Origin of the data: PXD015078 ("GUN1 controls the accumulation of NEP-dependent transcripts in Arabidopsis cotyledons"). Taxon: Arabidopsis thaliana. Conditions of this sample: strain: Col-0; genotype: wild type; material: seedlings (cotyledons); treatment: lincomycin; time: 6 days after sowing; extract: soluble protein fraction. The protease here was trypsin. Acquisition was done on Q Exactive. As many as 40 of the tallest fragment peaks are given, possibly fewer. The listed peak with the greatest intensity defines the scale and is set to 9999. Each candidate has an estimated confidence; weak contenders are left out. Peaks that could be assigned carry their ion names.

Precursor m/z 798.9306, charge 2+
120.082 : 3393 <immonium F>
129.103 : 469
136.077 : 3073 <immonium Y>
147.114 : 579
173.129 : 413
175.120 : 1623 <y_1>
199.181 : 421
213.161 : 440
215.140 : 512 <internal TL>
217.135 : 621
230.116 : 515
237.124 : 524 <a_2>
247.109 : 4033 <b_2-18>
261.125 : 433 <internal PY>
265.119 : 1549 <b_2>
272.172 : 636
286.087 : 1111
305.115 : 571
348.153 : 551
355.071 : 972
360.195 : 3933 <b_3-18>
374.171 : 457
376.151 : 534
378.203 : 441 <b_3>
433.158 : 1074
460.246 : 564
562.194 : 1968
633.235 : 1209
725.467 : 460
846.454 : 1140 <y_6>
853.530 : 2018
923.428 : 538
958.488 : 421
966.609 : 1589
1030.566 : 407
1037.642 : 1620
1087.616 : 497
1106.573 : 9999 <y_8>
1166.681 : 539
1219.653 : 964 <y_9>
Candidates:
1. YTLLPYFYTLFR (prob. 0.90)
Modifications: none; Precursor mass error: +4.9 ppm; Cleavages seen: 5 of 11; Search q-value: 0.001; Residues the ladder does not order: Y1-T2, P5-Y6, F7-F11